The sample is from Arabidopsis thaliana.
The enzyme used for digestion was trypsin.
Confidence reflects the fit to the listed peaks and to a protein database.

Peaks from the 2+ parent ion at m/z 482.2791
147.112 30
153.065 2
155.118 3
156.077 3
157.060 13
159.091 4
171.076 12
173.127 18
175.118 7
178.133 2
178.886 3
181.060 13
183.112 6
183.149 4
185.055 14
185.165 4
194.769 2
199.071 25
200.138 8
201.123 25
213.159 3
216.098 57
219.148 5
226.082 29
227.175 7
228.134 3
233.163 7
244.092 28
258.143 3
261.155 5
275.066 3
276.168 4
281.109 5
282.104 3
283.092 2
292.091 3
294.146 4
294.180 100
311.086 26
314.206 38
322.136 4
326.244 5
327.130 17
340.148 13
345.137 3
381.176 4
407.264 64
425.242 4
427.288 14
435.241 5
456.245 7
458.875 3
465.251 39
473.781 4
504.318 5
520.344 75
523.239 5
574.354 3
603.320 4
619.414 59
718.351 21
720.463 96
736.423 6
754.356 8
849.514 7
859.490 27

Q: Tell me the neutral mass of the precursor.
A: From (m/z − 1.00728) × 2 we get 962.544 Da.

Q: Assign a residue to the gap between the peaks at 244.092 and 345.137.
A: Difference 101.045, in line with threonine (T) (residue mass 101.048).

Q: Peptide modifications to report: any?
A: Nope.

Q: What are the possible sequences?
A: NETVLLFK, probability 0.99

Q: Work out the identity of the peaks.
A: y1 147.112 | TV-CO internal 173.127 | TV-H2O internal 183.112 | VL-CO internal 185.165 | TV internal 201.123 | VL internal 213.159 | a2 216.098 | b2-H2O 226.082 | LL internal 227.175 | b2 244.092 | y2-H2O 276.168 | y2 294.180 | TVL internal 314.206 | VLL internal 326.244 | b3-H2O 327.130 | b3 345.137 | y3 407.264 | TVLL internal 427.288 | y4 520.344 | y5 619.414 | y6 720.463